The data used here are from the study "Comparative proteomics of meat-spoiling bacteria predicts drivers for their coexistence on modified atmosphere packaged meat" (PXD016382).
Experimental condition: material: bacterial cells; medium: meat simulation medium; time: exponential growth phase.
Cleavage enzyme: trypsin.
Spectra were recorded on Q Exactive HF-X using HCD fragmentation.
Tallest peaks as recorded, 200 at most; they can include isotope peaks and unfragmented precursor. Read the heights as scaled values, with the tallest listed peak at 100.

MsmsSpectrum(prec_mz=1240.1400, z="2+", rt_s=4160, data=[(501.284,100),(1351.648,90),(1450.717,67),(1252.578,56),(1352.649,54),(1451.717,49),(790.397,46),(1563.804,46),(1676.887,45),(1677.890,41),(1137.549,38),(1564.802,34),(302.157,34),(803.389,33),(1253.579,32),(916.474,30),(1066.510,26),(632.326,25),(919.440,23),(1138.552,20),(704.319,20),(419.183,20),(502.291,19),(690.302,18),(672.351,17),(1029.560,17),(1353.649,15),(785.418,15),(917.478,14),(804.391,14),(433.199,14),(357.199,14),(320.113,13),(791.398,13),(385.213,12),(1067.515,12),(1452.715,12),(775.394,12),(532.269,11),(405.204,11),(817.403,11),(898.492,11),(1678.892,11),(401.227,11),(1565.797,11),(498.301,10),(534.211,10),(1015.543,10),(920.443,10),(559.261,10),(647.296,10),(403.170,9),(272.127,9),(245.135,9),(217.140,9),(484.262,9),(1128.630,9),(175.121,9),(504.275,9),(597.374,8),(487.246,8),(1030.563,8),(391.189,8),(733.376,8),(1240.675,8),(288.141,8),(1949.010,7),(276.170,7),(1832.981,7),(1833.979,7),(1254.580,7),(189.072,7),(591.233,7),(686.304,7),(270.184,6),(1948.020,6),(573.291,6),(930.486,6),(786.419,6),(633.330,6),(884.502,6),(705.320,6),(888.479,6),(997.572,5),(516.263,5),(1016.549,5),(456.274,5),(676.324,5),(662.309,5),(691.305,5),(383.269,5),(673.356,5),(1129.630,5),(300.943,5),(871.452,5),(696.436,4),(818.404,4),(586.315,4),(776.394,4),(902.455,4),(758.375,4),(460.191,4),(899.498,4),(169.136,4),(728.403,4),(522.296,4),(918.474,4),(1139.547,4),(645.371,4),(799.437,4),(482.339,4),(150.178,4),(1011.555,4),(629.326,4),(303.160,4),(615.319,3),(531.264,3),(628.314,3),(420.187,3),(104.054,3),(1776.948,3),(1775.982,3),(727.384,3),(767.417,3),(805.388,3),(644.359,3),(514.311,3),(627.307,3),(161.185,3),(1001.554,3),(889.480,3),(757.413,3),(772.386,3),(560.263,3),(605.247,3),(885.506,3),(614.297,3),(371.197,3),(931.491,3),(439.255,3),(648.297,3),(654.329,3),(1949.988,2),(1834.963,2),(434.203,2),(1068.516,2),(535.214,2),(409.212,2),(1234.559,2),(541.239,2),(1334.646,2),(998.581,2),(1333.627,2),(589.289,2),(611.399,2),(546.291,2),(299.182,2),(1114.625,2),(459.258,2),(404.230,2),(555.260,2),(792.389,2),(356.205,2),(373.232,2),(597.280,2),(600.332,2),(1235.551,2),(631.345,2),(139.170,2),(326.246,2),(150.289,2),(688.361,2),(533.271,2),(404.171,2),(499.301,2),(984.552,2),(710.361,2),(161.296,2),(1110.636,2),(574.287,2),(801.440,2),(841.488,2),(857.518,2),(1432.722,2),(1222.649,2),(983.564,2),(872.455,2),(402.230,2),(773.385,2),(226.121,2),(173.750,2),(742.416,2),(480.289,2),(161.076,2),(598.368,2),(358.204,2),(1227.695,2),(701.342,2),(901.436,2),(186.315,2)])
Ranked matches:
#1 IMGMVDGVLLVVDAFEGTMPQTR, confident
Theoretical neutral mass: 2478.2321 Da | Backbone bonds with an ion: 21 of 22 | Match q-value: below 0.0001 | Neutral mass: 2478.265 Da
Labelled peaks:
Imm-M	104.054
internal MG-28	161.076
y1	175.121
internal MG	189.072
a2	217.140
internal PQ	226.121
b2	245.135
internal GVL	270.184
internal VDG	272.127
y2	276.170
internal GMV	288.141
b3	302.157
b3 iso1	303.160
internal MGM	320.113
internal VLL	326.246
internal VDGV	371.197
internal GVLL	383.269
internal DGVL	385.213
internal GMVD	403.170
internal GMVD iso1	404.171
y3	404.230
a4	405.204
internal MGMV	419.183
internal MGMV iso1	420.187
b4	433.199
b4 iso1	434.203
y4-17	484.262
y4	501.284
y4 iso1	502.291
a5	504.275
b5	532.269
b5 iso1	533.271
y5	632.326
y5 iso1	633.330
b6	647.296
b6 iso1	648.297
y12^2	676.324
b7-18	686.304
b7	704.319
b7 iso1	705.320
y6	733.376
y7-18	772.386
y7-18 iso1	773.385
a8	775.394
a8 iso1	776.394
y7	790.397
y7 iso1	791.398
b8	803.389
b8 iso1	804.391
b8 iso2	805.388
y16^2	888.479
y8-18	901.436
b9	916.474
b9 iso1	917.478
b9 iso2	918.474
y8	919.440
y8 iso1	920.443
b10-18	1011.555
b10	1029.560
b10 iso1	1030.563
y9	1066.510
y9 iso1	1067.515
y9 iso2	1068.516
b11	1128.630
b11 iso1	1129.630
y10	1137.549
y10 iso1	1138.552
y10 iso2	1139.547
b12	1227.695
y11-18	1234.559
y11	1252.578
y11 iso1	1253.579
y11 iso2	1254.580
y12-18	1333.627
y12	1351.648
y12 iso1	1352.649
y12 iso2	1353.649
y13	1450.717
y13 iso1	1451.717
y13 iso2	1452.715
y14	1563.804
y14 iso1	1564.802
y14 iso2	1565.797
y15	1676.887
y15 iso1	1677.890
y15 iso2	1678.892
y17	1832.981
y17 iso1	1833.979
y18	1948.020
y18 iso1	1949.010